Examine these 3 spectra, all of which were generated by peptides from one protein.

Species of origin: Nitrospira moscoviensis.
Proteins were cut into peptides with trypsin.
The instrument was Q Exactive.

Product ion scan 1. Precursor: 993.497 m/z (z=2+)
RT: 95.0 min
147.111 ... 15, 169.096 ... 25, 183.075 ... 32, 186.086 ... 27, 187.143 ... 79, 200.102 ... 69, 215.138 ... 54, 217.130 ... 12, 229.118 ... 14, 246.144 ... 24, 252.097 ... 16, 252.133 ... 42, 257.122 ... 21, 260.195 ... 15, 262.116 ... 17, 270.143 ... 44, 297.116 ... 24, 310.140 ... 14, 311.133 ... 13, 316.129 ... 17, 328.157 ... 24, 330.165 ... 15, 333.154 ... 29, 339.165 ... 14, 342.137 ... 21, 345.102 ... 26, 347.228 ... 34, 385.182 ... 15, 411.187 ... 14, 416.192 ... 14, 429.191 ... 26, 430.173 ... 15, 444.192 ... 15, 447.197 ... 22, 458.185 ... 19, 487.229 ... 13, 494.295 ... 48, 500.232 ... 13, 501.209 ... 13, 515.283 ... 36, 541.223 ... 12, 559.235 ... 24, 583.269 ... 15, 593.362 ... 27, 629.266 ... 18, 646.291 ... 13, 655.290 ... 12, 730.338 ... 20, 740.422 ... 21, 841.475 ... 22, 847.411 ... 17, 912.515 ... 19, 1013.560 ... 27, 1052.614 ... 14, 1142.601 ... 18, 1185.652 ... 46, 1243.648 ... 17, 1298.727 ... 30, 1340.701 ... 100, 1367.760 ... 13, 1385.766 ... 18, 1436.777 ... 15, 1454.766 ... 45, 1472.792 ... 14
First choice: AQQGFNPTETATFVFSLK - 99%
Assignments:
ion	m/z
y1	147.111
b2-NH3	183.075
b2	200.102
y2	260.195
b3-NH3	311.133
b3	328.157
int QGF	333.154
y3	347.228
b4	385.182
int GFNP	416.192
int QGFN	447.197
y4	494.295
int PTETA	500.232
y5	593.362
b6-NH3	629.266
b6	646.291
y6	740.422
y7	841.475
y8	912.515
y9	1013.560
y10	1142.601
y11	1243.648
y12	1340.701

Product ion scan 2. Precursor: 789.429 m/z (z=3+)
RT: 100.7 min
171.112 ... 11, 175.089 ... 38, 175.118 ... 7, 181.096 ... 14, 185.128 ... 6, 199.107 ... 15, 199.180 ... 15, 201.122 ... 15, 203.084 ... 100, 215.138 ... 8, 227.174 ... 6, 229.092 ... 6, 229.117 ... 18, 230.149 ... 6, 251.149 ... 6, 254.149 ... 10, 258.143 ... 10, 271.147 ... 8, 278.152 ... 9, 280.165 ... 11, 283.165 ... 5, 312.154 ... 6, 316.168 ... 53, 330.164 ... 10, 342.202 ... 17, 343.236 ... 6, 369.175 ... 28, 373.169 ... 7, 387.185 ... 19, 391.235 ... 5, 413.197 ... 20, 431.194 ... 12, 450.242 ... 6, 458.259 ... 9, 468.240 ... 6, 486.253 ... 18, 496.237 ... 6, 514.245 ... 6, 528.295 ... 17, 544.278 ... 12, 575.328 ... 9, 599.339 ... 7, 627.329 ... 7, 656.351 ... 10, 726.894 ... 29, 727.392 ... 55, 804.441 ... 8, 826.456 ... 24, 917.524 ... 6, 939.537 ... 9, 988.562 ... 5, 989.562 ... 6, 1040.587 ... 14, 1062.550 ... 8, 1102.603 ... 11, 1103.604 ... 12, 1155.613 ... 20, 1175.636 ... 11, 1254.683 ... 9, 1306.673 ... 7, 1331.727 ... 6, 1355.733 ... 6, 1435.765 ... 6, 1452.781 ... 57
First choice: MAIIDITGVPTVDTLVAQHLMK - 99%
Assignments:
ion	m/z
int VA	171.112
a2	175.089
int PT-H2O	181.096
int AI	185.128
int PT	199.107
int II-CO	199.180
int TV	201.122
b2	203.084
int IT	215.138
int II	227.174
int ID	229.117
int HL	251.149
int GVP	254.149
int TGV	258.143
y2	278.152
int DIT-H2O	312.154
b3	316.168
int DIT	330.164
int IID	342.202
int DITG	387.185
y3	391.235
int AQHL	450.242
int PTVDT	514.245
y4	528.295
b5	544.278
int PTVDTL	627.329
y5	656.351
y13(2+)	726.894
y6	727.392
y7	826.456
y8	939.537
y9	1040.587
y10	1155.613
y11	1254.683
y12	1355.733
y13-NH3	1435.765
y13	1452.781

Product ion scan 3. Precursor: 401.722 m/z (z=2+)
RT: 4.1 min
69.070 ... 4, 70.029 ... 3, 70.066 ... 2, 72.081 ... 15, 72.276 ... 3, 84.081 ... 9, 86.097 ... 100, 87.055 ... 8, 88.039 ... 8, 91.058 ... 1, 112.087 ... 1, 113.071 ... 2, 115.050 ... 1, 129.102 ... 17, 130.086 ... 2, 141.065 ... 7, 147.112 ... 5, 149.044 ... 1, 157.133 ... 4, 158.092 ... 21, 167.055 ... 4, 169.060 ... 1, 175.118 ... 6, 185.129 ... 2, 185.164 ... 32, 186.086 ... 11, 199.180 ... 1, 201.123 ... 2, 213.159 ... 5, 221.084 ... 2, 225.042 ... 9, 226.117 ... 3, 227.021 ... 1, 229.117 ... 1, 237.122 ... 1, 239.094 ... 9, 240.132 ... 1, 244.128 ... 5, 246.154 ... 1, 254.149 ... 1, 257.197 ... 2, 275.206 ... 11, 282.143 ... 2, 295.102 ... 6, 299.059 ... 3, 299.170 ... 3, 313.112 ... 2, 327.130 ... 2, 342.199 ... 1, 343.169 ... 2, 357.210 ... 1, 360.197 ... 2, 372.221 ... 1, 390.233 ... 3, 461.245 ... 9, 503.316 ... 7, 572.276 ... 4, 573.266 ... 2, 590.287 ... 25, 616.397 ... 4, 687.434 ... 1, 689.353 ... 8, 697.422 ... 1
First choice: IVETNAR - 99%
Assignments:
ion	m/z
imm. V	72.081
imm. L/I	86.097
imm. N	87.055
imm. R-NH3	112.087
y1-NH3	158.092
y1	175.118
a2	185.164
int NA	186.086
int VE-CO	201.123
b2	213.159
int VE	229.117
y2	246.154
b3	342.199
y3-NH3	343.169
y3	360.197
y4	461.245
y5-H2O	572.276
y5	590.287
y6	689.353

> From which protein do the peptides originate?
Putative RsbT co-antagonist protein rsbRA (NITMOv2_2687, A0A0K2GE18).

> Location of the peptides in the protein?
AQQGFNPTETATFVFSLK (83-100), IVETNAR (194-200), MAIIDITGVPTVDTLVAQHLMK (201-222).

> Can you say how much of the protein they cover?
The peptides include 47 of the 284 residues of the protein (17%).